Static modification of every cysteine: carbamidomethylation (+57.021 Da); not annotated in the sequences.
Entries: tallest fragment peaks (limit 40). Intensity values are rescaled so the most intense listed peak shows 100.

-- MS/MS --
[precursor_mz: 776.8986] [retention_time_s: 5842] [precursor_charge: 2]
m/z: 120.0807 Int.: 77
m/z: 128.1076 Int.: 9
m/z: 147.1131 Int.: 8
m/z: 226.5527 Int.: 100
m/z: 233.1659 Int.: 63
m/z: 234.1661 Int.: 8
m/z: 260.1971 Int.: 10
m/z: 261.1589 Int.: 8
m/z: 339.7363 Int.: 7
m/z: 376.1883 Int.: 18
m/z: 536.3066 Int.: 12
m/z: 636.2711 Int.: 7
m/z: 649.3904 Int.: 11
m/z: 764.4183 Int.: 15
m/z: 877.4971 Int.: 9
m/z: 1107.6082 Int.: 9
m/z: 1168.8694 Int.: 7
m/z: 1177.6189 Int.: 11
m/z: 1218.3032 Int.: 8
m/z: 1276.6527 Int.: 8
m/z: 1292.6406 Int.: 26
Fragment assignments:
y1 147.1131
y2 260.1971
y4 536.3066
y5 649.3904
y6 764.4183
y7 877.4971
y10 1177.6189
y11 1292.6406
b2 261.1589
b3 376.1883
a2 233.1659
imm. F 120.0807
Proposed sequence: FLDANDLDIEFLK [99%]
Modified residues: none
Elemental formula: C72H109N15O23
Monoisotopic mass: 1551.7821 Da
Precursor error: +0.4 ppm
Cleavages seen: 8 of 12
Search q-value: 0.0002
From protein: Pyrophosphate--fructose 6-phosphate 1-phosphotransferase (pfp, A0A1M7T957)
Position in protein: 48-60
Measured neutral mass: 1551.783 Da

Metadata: The biological material was derived from Fervidobacterium gondwanense DSM 13020. Protease for the digest: trypsin. MS instrument: Orbitrap Exploris 480.